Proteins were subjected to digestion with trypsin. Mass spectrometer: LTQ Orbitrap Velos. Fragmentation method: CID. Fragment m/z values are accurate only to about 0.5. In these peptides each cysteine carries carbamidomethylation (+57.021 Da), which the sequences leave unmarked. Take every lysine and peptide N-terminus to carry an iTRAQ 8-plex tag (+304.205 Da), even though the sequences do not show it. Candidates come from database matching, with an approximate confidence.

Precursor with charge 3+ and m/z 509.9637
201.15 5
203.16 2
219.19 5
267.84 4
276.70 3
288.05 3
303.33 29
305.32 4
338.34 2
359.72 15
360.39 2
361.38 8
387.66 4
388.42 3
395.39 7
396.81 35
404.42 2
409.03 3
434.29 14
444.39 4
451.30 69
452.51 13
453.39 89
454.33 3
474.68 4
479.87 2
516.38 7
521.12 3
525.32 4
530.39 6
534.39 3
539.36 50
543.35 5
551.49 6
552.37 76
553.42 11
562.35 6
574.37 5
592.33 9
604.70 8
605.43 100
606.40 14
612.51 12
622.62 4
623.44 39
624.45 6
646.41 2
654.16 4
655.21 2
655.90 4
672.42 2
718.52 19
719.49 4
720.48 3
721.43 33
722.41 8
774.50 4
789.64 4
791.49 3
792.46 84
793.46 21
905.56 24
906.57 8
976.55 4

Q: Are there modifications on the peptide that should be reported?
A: None.

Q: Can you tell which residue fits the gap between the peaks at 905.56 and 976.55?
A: gap=70.99; residue=alanine (A); residue mass=71.04

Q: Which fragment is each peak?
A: 451.30: y1 +K; 552.37: y2 +T; 276.70: y2(2+); 623.44: y3 +A; 404.42: y5(2+) +AL; 434.29: b1 +E; 592.33: b3 +SA; 721.43: b4 +E; 361.38: b4(2+); 792.46: b5 +A; 396.81: b5(2+); 905.56: b6 +L; 453.39: b6(2+); 976.55: b7 +A; 539.36: b8(2+) +T; 534.39: y2-18; 605.43: y3-18; 718.52: y4-18; 574.37: b3-18; 553.42: y2 13C; 624.45: y3 13C; 722.41: b4 13C; 793.46: b5 13C; 906.57: b6 13C

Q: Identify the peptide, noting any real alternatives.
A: ESAEALATK
Conf.: 0.99

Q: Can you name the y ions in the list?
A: y1, y2, y3 and y5.

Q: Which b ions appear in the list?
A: b1, b3, b4, b5, b6, b7 and b8.

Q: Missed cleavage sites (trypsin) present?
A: No.